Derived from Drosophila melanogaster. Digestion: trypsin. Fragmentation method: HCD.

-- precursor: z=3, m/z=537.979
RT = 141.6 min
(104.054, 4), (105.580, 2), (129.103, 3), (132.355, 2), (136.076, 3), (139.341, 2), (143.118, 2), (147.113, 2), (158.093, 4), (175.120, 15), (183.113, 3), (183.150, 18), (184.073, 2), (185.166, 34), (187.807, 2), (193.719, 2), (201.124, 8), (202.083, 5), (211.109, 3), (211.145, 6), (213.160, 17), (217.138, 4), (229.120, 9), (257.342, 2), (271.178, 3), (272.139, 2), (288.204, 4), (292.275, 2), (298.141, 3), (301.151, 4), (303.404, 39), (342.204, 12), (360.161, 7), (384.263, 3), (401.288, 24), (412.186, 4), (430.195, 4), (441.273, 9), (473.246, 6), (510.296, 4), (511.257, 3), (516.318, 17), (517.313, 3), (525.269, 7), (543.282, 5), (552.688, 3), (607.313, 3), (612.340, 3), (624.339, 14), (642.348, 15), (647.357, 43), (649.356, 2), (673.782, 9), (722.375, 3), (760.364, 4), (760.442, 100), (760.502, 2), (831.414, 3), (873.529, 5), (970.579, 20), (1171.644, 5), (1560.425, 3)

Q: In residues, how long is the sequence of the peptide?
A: It has 14 residues.

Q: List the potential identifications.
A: {"IVEVSNPIIMDLLR": "confident, 99%"}

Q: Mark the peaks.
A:
- Imm-M, 104.054
- y1-NH3+, 158.093
- y1+, 175.120
- internal-PI-CO, 183.150
- internal-SN-H2O, 184.073
- a2+, 185.166
- internal-VE-CO, 201.124
- internal-SN, 202.083
- internal-VE-H2O, 211.109
- internal-PI, 211.145
- b2+, 213.160
- internal-VE, 229.120
- y2-NH3+, 271.178
- y2+, 288.204
- internal-VSN, 301.151
- b3+, 342.204
- internal-IMD, 360.161
- y3-NH3+, 384.263
- y3+, 401.288
- internal-EVSN, 430.195
- b4+, 441.273
- internal-IIMD, 473.246
- b5-H2O+, 510.296
- y4+, 516.318
- b6-H2O+, 624.339
- b6+, 642.348
- y5+, 647.357
- b7-NH3+, 722.375
- y6+, 760.442
- y7+, 873.529
- y8+, 970.579